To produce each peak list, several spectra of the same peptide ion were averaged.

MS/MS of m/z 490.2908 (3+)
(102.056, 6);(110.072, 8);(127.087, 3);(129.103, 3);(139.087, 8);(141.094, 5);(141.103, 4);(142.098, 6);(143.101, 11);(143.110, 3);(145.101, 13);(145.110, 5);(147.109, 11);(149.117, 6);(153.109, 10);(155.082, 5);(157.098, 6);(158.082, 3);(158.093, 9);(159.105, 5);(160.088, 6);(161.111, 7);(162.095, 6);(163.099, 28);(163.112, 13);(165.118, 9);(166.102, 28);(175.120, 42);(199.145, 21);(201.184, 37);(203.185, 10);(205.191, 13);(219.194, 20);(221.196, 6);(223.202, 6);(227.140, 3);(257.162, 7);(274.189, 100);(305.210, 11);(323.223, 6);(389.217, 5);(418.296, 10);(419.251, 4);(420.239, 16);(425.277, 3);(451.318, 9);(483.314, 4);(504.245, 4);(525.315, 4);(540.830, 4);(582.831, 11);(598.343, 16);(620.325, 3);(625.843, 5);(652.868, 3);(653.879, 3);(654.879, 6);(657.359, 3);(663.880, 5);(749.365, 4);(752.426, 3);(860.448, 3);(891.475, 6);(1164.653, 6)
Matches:
  [iTRAQ8plex]-IK[iTRAQ8plex]DDDVR (99%)
Molecular formula: C49[13C]14H109N17[15N]2O20; Matched intensity: 33%; Protein: Quinone-dependent D-lactate dehydrogenase (dld, P06149); Residues whose order the peaks leave open: K2-D3
Fragment matches:
- 158.093: y(1)-NH3
- 175.120: y(1)
- 257.162: y(2)-NH3
- 274.189: y(2)
- 305.210: cleaved tag
- 389.217: y(3)
- 418.296: b(1)
- 483.314: b(3)^2
- 504.245: y(4)
- 540.830: b(4)^2
- 598.343: b(5)^2

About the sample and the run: Sample origin: Escherichia coli. The method of fragmentation was HCD.